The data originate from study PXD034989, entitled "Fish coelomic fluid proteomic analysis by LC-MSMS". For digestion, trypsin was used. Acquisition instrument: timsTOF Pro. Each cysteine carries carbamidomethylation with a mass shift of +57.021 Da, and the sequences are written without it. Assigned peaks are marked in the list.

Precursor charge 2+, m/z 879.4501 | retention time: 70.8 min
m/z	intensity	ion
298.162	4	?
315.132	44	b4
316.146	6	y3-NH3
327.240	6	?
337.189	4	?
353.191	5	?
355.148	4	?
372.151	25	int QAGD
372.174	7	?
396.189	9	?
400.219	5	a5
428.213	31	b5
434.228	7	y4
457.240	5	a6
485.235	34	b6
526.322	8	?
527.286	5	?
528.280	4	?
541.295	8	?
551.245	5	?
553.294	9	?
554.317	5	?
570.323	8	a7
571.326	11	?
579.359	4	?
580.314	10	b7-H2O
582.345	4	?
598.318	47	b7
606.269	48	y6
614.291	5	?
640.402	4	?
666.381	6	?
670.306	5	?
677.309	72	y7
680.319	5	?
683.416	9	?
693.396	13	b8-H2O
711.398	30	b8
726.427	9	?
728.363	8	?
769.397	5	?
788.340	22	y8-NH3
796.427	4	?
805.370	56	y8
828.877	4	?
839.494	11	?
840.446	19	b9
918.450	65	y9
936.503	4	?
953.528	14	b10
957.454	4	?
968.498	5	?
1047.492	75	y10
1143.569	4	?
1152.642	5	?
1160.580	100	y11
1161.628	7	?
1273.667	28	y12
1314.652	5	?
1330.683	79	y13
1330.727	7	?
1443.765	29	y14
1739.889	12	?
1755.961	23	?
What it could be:
1. GDAAIGILELQAGDTEGK | high
Mods: none
Share of listed intensity explained: 77%
Bond coverage: 10 of 17
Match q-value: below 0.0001
Observed mass: 1756.886 Da